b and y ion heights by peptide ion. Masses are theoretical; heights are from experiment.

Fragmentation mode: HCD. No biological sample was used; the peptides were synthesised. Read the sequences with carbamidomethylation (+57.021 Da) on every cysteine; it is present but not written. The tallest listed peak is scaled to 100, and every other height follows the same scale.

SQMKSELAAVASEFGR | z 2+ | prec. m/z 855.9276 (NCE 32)
175.119 8 y1
216.098 100 b2
232.140 5 y2
347.138 20 b3
379.209 15 y3
475.233 5 b4
508.251 4 y4
562.265 12 b5
595.283 13 y5
666.321 31 y6
682.862 20 y13²⁺
691.308 10 b6
748.382 14 y14²⁺
765.389 24 y7
804.392 10 b7
812.412 2 y15²⁺
836.426 44 y8
875.429 5 b8
907.463 59 y9
946.466 4 b9
1020.547 36 y10
1045.535 5 b10
1116.572 2 b11
1149.590 29 y11
1236.622 86 y12
1364.717 20 y13
1495.757 12 y14

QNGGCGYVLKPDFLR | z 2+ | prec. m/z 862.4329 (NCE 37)
175.119 34 y1
243.109 3 b2
288.203 12 y2
357.152 10 b4
435.271 56 y3
550.298 5 y4
647.351 100 y5
741.382 3 y13²⁺
775.446 47 y6
888.530 57 y7
987.599 42 y8
1150.662 12 y9
1207.683 28 y10
1367.714 4 y11
1481.757 10 y13

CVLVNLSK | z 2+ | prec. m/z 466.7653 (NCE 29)
147.113 7 y1
234.145 11 y2
260.106 30 b2
347.229 7 y3
373.190 8 b3
461.272 18 y4
560.340 28 y5
673.424 100 y6
772.493 10 y7

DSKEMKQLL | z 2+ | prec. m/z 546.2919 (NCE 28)
132.102 63 y1
203.066 16 b2
245.186 53 y2
331.161 11 b3
373.245 13 y3
424.203 31 b7²⁺
445.262 46 y7²⁺
460.204 28 b4
480.745 92 b8²⁺
488.778 100 y8²⁺
501.340 18 y4
591.244 36 b5
632.380 24 y5
719.339 35 b6
761.423 35 y6
847.398 38 b7
889.518 8 y7

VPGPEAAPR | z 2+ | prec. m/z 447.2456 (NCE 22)
197.128 6 b2
254.150 2 b3
320.674 6 y6²⁺
343.209 1 y3
349.185 8 y7²⁺
397.711 100 y8²⁺
414.246 3 y4
543.289 1 y5
640.341 4 y6
697.363 18 y7
794.416 4 y8